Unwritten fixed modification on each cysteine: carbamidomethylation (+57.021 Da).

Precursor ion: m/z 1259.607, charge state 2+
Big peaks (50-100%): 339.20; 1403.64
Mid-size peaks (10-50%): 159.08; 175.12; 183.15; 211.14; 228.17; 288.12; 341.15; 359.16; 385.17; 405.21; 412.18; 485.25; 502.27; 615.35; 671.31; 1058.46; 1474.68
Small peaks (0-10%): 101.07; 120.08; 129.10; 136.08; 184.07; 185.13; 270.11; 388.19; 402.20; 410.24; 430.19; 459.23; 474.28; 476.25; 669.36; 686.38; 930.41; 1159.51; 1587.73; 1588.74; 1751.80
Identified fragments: 175.12 is y_1+ +R; 485.25 is y_3+ +YF; 671.31 is y_5+ +GE; 930.41 is y_7+ +CV; 1058.46 is y_9+ +GA; 1159.51 is y_10+ +T; 1403.64 is y_12+ +PF; 1474.68 is y_13+ +A; 1587.73 is y_14+ +L; 159.08 is b_2+ +AS; 288.12 is b_3+ +E; 359.16 is b_4+ +A; 430.19 is b_5+ +A; 270.11 is b_3-H2O+; 341.15 is b_4-H2O+; 412.18 is b_5-H2O+; 183.15 is PL-CO internal; 185.13 is LA internal; 211.14 is PL internal; 339.20 is PLQ internal; 405.21 is LQY internal; 410.24 is APLQ internal; 615.35 is PLQYL internal; 686.38 is PLQYLA internal; 101.07 is imm(Q); 120.08 is imm(F); 136.08 is imm(Y); 1588.74 is y_14+ 13C
Match: ASEAAPLQYLAPFTGACVGEYFR (very high, 99%)
Formula: C115H168N28O34S; Calculated monoisotopic mass: 2517.1998 Da; Matched intensity: 82%; Bonds covered: 13 of 22; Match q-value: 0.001; Source protein: ATP synthase subunit alpha, mitochondrial (atp-1, P37211); Position in protein: 277-299; Precursor neutral mass: 2517.199 Da; Termini: one end was not made by the enzyme; Order not shown by the fragments: A1-S2, P6-Y9, P12-F13, G15-A16, C17-V18, G19-E20, Y21-F22

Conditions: Sample source (organism): Neurospora crassa. Mycelia lysed, reduced, alkylated, trypsin digested, C18 desalted; 200 µg peptides enriched for phosphopeptides by Fe3+-NTA IMAC; label-free LC-MS/MS on Q Exactive (HF) for global and phospho-proteome. Proteins were proteolysed with trypsin.